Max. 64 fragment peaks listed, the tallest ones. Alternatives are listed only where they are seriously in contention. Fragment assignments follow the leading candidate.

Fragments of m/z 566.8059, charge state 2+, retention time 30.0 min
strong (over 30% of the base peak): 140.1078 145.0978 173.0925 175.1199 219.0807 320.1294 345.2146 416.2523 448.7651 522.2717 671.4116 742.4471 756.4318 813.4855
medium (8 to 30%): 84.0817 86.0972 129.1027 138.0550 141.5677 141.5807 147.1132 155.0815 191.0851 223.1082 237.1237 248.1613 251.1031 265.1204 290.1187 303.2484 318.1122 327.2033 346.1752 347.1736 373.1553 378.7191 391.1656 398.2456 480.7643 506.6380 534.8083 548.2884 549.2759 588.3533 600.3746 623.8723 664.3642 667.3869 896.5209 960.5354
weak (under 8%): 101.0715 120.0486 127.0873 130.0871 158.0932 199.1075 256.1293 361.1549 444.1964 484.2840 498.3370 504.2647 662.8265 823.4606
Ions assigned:
147.1132	y1 +K
248.1613	y2 +T
345.2146	y3 +P
416.2523	y4 +A
600.3746	y5 +K[Propionyl]
671.4116	y6 +A
742.4471	y7 +A
813.4855	y8 +A
480.7643	y9++ +M[Oxidation]
173.0925	b2 +TA
320.1294	b3 +M[Oxidation]
391.1656	b4 +A
129.1027	y1-H2O
130.0871	y1-NH3
327.2033	y3-H2O
398.2456	y4-H2O
896.5209	y9-CH4SO
448.7651	y9-CH4SO++
155.0815	b2-H2O
256.1293	b3-CH4SO
373.1553	b4-H2O
444.1964	b5-H2O
145.0978	a2
534.8083	precursor-CH4SO++
191.0851	int. AM[Oxidation]-CO
199.1075	int. PT
219.0807	int. AM[Oxidation]
290.1187	int. AM[Oxidation]A
361.1549	int. AM[Oxidation]AA
84.0817	K-NH3 immonium
Potential peptides:
  TAM[Oxidation]AAAK[Propionyl]APTK (confidence 0.90)
Formula: C48H85N13O16S
Monoisotopic mass: 1131.5958 Da
Mass error: +1.3 ppm
Matched intensity: 63%
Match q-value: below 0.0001
Protein match: Large ribosomal subunit protein eL24 (RPL24, P83731)
Taxon: Homo sapiens
Residues the ladder does not order: T1-A2

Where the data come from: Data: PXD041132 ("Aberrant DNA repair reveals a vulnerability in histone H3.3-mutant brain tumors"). organism=Homo sapiens. Experimental condition: strain: U2OS; material: cells (histone gel bands from total extract). Proteolytic enzyme: trypsin. Acquisition: HCD on Q Exactive HF.